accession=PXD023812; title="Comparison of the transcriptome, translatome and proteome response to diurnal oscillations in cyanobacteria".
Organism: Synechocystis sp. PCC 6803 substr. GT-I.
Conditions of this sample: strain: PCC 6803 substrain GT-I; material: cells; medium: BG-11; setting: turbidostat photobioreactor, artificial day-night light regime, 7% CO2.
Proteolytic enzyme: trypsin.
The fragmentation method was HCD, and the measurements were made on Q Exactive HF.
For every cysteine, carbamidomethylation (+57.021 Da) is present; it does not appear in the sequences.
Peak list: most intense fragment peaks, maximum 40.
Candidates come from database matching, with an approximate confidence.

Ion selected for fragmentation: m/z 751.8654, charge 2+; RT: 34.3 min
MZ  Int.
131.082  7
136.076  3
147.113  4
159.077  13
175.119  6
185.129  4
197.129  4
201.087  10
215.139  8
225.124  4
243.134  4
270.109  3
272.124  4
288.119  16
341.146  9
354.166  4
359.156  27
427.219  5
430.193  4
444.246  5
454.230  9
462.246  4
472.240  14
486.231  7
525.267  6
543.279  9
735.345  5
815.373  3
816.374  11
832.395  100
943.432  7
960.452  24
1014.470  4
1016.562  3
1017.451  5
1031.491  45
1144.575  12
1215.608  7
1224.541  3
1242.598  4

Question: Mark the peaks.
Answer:
175.119: y(1)
462.246: y(3)
735.345: y(6)
832.395: y(7)
960.452: y(8)
1031.491: y(9)
1144.575: y(10)
1215.608: y(11)
159.077: b(2)
288.119: b(3)
359.156: b(4)
472.240: b(5)
543.279: b(6)
815.373: y(7)-NH3
943.432: y(8)-NH3
1014.470: y(9)-NH3
270.109: b(3)-H2O
341.146: b(4)-H2O
454.230: b(5)-H2O
525.267: b(6)-H2O
131.082: a(2)
444.246: a(5)
185.129: int. AL
201.087: int. AE
272.124: int. AEA

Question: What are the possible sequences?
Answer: SAEALAQPGSETWR 0.99

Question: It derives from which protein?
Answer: Uncharacterized oxidoreductase slr1167 (slr1167, P74246), residues 218 to 231.